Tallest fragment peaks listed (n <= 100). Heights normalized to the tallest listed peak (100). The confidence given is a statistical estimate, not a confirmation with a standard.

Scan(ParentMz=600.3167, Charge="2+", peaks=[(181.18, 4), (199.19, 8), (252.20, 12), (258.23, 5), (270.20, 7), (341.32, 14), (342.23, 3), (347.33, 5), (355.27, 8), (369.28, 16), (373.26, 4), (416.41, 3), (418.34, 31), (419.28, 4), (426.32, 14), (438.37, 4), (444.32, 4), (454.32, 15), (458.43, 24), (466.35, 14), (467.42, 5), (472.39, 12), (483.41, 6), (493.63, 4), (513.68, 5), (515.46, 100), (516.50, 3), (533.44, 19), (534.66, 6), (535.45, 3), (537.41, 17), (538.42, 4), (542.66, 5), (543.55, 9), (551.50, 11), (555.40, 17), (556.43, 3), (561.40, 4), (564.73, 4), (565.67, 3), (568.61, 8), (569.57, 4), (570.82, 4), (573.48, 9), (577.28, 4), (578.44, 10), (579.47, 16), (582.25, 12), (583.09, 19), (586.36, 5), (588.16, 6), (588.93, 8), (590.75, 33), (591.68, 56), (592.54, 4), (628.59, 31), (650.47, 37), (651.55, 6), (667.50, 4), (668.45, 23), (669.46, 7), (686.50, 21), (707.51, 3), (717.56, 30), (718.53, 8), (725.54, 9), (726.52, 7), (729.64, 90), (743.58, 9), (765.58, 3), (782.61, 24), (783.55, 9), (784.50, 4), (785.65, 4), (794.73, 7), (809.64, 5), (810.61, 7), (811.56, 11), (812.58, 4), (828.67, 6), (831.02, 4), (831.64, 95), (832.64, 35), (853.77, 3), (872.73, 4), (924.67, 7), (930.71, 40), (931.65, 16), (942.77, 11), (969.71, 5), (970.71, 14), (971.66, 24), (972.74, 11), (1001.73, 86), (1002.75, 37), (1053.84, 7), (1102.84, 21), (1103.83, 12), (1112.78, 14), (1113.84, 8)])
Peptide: PTAVNLADAAEK (high)
Mods: none | Chemical formula: C51H86N14O19 | Theoretical neutral mass: 1198.6194 Da | Error: -0.4 ppm | Backbone bonds with an ion: 10 of 11 | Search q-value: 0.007 | Precursor neutral mass: 1198.619 Da | Residues the ladder does not order: L6-A7
Fragment assignments: b2 (199.19), a4 (341.32), y3 (347.33), b4 (369.28), y8++ (416.41), y4 (418.34), y4 isotope (419.28), b5-NH3 (466.35), b5-NH3 isotope (467.42), b5 (483.41), y5-H2O (515.46), y5 (533.44), b6-H2O (578.44), b6-NH3 (579.47), parent-H2O++ (591.68), b7 (667.50), y7 (717.56), y7 isotope (718.53), b8-NH3 (765.58), b8 (782.61), b8 isotope (783.55), y8 (831.64), y8 isotope (832.64), b10 (924.67), y9 (930.71), y9 isotope (931.65), y10 (1001.73), y10 isotope (1002.75), b11 (1053.84), y11 (1102.84), y11 isotope (1103.83)

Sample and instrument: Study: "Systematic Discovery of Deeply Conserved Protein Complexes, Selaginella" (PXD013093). Sample from Selaginella moellendorffii. Recorded for this sample: run type: fraction series; material: green tissue; extract: native protein extract, size exclusion chromatography; fraction: SEC fraction 20. Digestion protease: trypsin. The mass spectrometer used for acquisition was Orbitrap Fusion Lumos. MS2 resolution: low (0.5 m/z tolerance).